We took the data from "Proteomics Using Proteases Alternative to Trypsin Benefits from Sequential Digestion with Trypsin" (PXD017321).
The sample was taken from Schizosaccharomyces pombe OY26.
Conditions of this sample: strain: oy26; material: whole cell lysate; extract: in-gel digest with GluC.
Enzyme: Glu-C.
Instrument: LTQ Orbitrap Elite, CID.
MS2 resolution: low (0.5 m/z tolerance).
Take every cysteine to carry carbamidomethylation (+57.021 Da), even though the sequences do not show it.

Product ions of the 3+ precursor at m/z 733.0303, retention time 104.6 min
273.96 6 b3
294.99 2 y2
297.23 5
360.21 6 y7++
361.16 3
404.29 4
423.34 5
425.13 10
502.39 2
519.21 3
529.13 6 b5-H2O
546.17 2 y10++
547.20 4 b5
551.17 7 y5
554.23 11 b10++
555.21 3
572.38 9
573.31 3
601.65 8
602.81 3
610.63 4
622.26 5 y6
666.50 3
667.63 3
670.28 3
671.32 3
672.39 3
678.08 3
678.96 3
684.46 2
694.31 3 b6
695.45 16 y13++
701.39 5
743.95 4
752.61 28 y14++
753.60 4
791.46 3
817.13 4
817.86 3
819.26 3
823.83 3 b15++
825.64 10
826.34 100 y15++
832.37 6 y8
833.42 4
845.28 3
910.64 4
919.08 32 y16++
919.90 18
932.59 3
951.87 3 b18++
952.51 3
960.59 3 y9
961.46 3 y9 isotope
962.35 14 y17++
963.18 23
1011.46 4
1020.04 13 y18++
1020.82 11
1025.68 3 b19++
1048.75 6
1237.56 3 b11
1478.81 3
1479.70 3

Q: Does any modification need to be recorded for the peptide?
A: No, there is none to report.

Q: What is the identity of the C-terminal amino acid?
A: E (glutamate).

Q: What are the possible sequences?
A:
#1 TGDSWFNGLQMKLPAGAKFE (99%)

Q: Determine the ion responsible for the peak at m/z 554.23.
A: The m/z 554.23 peak is b10++, meaning the first 10 residues (TGDSWFNGLQ), charge 2+.

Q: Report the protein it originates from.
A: Probable pyruvate decarboxylase Pdc101 (pdc101, Q92345), residues 394 to 413.